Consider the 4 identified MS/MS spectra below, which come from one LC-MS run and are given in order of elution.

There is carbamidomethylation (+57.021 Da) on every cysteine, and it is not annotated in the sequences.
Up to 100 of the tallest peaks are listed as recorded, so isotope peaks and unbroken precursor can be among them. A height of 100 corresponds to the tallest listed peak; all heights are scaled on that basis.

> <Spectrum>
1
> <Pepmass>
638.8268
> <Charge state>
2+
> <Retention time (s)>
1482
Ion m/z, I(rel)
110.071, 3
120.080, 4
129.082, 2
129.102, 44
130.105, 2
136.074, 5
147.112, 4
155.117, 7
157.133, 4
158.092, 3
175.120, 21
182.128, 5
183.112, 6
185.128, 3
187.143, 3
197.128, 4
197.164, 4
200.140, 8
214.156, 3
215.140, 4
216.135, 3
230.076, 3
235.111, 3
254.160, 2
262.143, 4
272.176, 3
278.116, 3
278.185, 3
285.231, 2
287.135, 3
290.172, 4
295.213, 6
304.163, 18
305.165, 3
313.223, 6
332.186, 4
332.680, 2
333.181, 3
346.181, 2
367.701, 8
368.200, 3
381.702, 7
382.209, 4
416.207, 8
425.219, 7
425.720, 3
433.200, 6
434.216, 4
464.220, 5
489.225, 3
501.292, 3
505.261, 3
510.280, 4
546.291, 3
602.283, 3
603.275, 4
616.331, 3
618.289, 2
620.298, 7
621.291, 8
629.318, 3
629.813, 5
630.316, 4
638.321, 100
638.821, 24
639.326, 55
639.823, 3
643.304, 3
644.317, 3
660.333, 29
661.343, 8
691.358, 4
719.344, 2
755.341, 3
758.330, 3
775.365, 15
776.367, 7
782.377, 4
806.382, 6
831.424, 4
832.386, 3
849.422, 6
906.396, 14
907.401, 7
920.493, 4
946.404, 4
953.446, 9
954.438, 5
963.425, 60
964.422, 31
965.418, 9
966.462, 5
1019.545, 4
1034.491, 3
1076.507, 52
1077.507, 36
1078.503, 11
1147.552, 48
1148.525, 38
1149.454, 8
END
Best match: KALGMDNIEER with an M+1 precursor
Certainty: high, 99%
Measured neutral mass: 1275.639 Da (M+1 peak)
Identified fragments: 157.133: AL-CO internal, 158.092: y1-NH3+, 175.120: y1+, 182.128: b2-H2O+, 183.112: b2-NH3+, 185.128: AL internal, 200.140: b2+, 230.076: DN internal, 285.231: a3+, 287.135: y2-NH3+, 295.213: b3-H2O+, 304.163: y2+, 305.165: y2+ iso1, 313.223: b3+, 433.200: y3+, 501.292: b5+, 546.291: y4+, 629.318: precursor-H2O++, 629.813: precursor-NH3++, 630.316: precursor-NH3++ iso1, 638.321: precursor++, 638.821: precursor++ iso1, 643.304: y5-NH3+, 660.333: y5+, 661.343: y5+ iso1, 758.330: y6-NH3+, 775.365: y6+, 776.367: y6+ iso1, 906.396: y7+, 907.401: y7+ iso1, 946.404: y8-NH3+, 963.425: y8+, 964.422: y8+ iso1, 965.418: y8+ iso2, 1076.507: y9+, 1077.507: y9+ iso1, 1078.503: y9+ iso2, 1147.552: y10+

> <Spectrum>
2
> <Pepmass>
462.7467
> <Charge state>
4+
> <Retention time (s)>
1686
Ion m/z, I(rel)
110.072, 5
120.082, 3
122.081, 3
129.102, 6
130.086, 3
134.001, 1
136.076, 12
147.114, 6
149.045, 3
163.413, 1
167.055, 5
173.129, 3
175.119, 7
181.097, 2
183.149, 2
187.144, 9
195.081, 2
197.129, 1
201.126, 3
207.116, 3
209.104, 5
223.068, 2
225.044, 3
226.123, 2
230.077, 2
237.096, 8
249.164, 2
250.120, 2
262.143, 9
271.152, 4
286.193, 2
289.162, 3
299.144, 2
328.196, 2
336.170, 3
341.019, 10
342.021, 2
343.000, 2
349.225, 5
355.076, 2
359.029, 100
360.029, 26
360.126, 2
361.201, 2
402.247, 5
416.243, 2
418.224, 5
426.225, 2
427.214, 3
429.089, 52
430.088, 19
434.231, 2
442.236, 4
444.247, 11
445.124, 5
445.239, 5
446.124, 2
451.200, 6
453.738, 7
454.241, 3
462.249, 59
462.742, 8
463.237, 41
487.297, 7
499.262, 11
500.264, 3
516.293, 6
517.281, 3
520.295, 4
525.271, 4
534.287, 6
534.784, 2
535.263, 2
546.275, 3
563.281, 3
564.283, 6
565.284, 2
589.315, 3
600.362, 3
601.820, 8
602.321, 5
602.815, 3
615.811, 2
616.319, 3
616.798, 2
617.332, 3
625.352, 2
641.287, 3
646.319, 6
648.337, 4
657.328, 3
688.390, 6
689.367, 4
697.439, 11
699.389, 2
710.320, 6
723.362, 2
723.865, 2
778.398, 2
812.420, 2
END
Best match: RNLDVERPSYTNLNR with an M+1 precursor
Certainty: high, 99%
Measured neutral mass: 1846.958 Da (M+1 peak)
Identified fragments: 136.076: Imm-Y, 175.119: y1+, 271.152: b2+, 289.162: y2+, 402.247: y3+, 442.236: b7++, 499.262: b4+, 500.264: b4+ iso1, 516.293: y4+, 525.271: b9-H2O++, 534.287: b9++, 534.784: b9++ iso1, 564.283: y14+++, 615.811: b10++, 616.319: y10-H2O++, 616.798: y10-NH3++, 617.332: y5+, 657.328: b11-H2O++, 723.362: b12++, 723.865: y12-NH3++

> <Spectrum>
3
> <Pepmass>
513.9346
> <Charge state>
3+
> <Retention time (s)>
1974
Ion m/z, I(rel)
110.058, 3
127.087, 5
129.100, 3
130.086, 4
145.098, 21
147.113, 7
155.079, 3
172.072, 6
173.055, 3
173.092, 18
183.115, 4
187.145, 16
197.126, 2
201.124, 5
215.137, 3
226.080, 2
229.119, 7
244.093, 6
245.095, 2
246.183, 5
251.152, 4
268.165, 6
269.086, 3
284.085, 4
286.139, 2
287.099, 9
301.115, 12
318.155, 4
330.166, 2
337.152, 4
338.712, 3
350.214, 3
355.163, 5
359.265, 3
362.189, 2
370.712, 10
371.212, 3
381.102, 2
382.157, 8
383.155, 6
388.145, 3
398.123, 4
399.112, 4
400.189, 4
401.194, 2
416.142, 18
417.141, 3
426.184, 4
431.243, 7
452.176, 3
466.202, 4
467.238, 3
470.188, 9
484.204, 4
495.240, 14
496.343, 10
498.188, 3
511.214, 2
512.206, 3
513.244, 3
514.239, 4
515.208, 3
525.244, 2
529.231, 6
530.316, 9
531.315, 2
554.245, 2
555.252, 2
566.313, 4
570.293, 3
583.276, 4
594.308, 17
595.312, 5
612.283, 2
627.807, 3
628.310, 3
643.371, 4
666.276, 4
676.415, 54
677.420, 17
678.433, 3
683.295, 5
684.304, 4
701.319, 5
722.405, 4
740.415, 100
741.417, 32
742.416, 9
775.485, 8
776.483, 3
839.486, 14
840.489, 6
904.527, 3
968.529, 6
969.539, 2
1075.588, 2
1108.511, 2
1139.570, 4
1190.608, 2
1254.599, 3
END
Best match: ATLDGNEVPM[Oxidation]HLVK
Certainty: high, 98%
Mass error: +3.7 ppm
Measured neutral mass: 1538.782 Da
Termini: one end was not made by the enzyme
Identified fragments: 130.086: y1-NH3+, 145.098: a2+, 147.113: y1+, 155.079: b2-H2O+, 173.092: b2+, 246.183: y2+, 268.165: b3-H2O+, 286.139: LDG internal, 287.099: DGN internal, 301.115: GNE internal, 330.166: TLD internal, 338.712: y6-CH4SO++, 359.265: y3+, 370.712: y6++, 371.212: y6++ iso1, 382.157: PM[Oxidation]H internal, 416.142: DGNE internal, 495.240: PM[Oxidation]HL internal, 570.293: y10++, 594.308: PM[Oxidation]HLV internal, 595.312: PM[Oxidation]HLV internal iso1, 627.807: y11++, 628.310: y11++ iso1, 643.371: y5+, 676.415: y6-CH4SO+, 677.420: y6-CH4SO+ iso1, 683.295: b7-H2O+, 684.304: b7-H2O+ iso1, 701.319: b7+, 740.415: y6+, 741.417: y6+ iso1, 742.416: y6+ iso2, 775.485: y7-CH4SO+, 776.483: y7-CH4SO+ iso1, 839.486: y7+, 840.489: y7+ iso1, 904.527: y8-CH4SO+, 968.529: y8+, 969.539: y8+ iso1, 1075.588: y10-CH4SO+, 1139.570: y10+, 1254.599: y11+

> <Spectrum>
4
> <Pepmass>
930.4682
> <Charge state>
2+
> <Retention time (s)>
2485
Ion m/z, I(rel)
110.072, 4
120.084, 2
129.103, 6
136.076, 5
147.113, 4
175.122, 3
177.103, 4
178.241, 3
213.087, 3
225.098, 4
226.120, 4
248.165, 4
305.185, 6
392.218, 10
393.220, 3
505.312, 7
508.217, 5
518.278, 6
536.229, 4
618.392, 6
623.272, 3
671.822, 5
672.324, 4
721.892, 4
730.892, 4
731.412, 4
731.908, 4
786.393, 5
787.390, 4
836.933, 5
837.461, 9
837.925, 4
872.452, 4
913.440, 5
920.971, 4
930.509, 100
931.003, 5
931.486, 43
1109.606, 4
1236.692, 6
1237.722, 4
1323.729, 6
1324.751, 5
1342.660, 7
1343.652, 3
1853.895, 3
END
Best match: DAPDHSKEDFVLLSGTK with an M+1 precursor
Certainty: high, 99%
Measured neutral mass: 1858.922 Da (M+1 peak)
Identified fragments: 110.072: Imm-H, 120.084: Imm-F, 129.103: y1-H2O+, 147.113: y1+, 248.165: y2+, 305.185: y3+, 392.218: y4+, 393.220: y4+ iso1, 618.392: y6+, 721.892: y13-H2O++, 730.892: y13++, 836.933: y15++, 872.452: y16++, 920.971: precursor-H2O++, 1236.692: y11+, 1323.729: y12+

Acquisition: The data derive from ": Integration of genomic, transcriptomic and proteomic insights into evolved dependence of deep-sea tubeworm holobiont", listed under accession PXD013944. Metaproteomic profiling of the symbiont-bearing trophosome of a methane-seep tubeworm, integrated with symbiont genome and holobiont transcriptome data, to study host-symbiont interdependence. Trophosome tissue from three individuals served as replicates; there are no experimental treatment groups. Trophosome proteins extracted, separated by SDS-PAGE, in-gel trypsin digested; LC-MS/MS on LTQ Orbitrap; Mascot search against host and symbiont databases, emPAI quantitation. Recorded for this sample: organism: Paraescarpia echinospica with endosymbiont; material: trophosome; setting: deep-sea cold seep. Protease: trypsin. Instrument used: LTQ Orbitrap.